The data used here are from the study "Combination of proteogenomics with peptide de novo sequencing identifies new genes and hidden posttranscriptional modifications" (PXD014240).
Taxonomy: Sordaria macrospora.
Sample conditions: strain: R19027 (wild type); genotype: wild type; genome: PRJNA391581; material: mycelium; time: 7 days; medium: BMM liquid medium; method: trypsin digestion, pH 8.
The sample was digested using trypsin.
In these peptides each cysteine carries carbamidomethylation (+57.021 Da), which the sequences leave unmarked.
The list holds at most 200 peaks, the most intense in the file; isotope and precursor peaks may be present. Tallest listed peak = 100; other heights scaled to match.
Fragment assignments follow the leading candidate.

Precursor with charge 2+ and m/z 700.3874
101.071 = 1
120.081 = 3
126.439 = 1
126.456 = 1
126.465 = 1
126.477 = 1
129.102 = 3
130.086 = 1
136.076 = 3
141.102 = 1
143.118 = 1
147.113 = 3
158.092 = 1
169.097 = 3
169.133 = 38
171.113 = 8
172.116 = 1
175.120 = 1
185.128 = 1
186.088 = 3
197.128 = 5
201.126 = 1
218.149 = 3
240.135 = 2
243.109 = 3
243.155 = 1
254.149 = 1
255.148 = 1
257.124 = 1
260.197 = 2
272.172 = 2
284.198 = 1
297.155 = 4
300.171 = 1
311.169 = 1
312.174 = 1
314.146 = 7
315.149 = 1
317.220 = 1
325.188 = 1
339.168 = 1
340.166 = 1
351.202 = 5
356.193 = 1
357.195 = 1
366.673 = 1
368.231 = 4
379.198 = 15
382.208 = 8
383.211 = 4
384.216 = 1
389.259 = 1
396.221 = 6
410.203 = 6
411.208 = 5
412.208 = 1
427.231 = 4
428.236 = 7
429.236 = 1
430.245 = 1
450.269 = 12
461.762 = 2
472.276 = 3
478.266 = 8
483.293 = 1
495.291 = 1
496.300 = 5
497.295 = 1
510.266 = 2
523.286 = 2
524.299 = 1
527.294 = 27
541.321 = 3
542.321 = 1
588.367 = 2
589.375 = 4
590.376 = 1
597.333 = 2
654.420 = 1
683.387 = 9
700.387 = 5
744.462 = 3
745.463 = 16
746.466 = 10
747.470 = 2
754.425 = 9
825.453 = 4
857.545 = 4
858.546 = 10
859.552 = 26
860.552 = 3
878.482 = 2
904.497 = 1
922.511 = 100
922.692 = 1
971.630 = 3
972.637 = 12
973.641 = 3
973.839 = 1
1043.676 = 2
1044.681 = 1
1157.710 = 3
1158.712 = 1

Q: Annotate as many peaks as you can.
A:
  101.071 imm. Q
  141.102 internal PA-28
  158.092 y(1)-17
  169.097 internal PA
  169.133 internal PV-28
  175.120 y(1)
  197.128 internal PV
  240.135 internal PAA
  254.149 a(3)
  255.148 y(2)-17
  272.172 y(2)
  297.155 internal PAAG
  311.169 internal GVPG
  325.188 internal AGVP
  351.202 a(4)
  356.193 y(3)-17
  357.195 y(3)-17 13C
  379.198 b(4)
  430.245 y(4)
  450.269 a(5)
  461.762 y(10)^2
  478.266 b(5)
  510.266 y(5)-17
  527.294 y(5)
  683.387 y(7)
  700.387 precursor^2
  754.425 y(8)
  825.453 y(9)
  904.497 y(10)-18
  922.511 y(10)

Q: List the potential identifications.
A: [-17.0265]-QGIPVPAAGVPGTPR [0.99]
Likely interfering peptide: LGANAILGVSLAVAK (2+), giving y(1) 147.113, b(2) 171.113, y(2) 218.149, y(3) 317.220, b(5) 427.231, y(8) 744.462, y(9) 857.545